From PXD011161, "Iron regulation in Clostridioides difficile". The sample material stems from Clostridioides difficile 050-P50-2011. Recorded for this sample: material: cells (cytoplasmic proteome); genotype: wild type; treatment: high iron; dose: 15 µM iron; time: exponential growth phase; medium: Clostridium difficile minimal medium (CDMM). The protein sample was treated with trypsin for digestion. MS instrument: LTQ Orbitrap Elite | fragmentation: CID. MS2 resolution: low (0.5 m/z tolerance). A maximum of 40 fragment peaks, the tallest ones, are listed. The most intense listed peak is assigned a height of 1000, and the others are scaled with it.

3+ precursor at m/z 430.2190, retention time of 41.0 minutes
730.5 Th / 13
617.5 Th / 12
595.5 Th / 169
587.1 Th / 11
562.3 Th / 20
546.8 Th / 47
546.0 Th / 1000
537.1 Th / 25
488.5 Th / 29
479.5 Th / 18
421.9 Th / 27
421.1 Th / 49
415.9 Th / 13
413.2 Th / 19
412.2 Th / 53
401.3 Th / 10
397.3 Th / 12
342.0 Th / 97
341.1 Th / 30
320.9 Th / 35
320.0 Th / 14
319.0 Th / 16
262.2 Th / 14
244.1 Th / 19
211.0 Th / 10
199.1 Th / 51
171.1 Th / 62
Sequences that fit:
1. VVDQWVYHSR (very high)
Formula: C59H85N17O16 | Matched intensity: 71% | Measured neutral mass: 1287.635 Da
Annotation:
546.0: y8²⁺
595.5: y9²⁺
171.1: a2
199.1: b2
488.5: y7²⁺
562.3: y4